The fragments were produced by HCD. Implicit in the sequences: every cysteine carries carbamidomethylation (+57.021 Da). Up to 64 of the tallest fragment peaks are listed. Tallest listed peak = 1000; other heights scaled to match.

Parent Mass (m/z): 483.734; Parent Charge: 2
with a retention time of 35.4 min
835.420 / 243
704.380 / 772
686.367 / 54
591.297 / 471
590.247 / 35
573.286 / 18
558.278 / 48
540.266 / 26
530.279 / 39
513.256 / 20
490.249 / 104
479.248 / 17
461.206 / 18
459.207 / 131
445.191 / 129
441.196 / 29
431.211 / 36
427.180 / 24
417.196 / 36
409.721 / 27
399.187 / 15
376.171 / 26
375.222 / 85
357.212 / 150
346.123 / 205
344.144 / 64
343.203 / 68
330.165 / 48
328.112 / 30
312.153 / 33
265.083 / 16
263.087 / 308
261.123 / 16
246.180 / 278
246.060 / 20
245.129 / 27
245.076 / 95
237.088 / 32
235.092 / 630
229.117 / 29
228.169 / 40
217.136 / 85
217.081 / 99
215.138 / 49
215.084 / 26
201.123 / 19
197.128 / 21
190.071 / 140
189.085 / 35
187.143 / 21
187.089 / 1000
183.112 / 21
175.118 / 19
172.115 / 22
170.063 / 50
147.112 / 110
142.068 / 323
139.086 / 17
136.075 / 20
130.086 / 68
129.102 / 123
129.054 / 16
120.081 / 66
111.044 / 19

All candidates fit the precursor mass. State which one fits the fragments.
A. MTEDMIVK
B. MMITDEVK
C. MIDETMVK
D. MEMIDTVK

Answer: B (MMITDEVK).

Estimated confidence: 99%
Annotation: 129.102 y1-18 | 130.086 y1-17 | 147.112 y1 | 187.143 int. IT-28 | 189.085 int. TD-28 | 197.128 int. IT-18 | 201.123 int. EV-28 | 215.138 int. IT | 217.081 int. TD | 217.136 int. MI-28 | 228.169 y2-18 | 229.117 int. EV | 235.092 a2 | 245.076 b2-18 | 245.129 int. MI | 246.180 y2 | 263.087 b2 | 312.153 int. ITD-18 | 328.112 int. TDE-18 | 330.165 int. ITD | 344.144 int. DEV | 346.123 int. TDE | 357.212 y3-18 | 375.222 y3 | 376.171 b3 | 445.191 int. TDEV | 459.207 b4-18 | 461.206 int. MITD | 490.249 y4 | 573.286 y5-18 | 591.297 y5 | 686.367 y6-18 | 704.380 y6 | 835.420 y7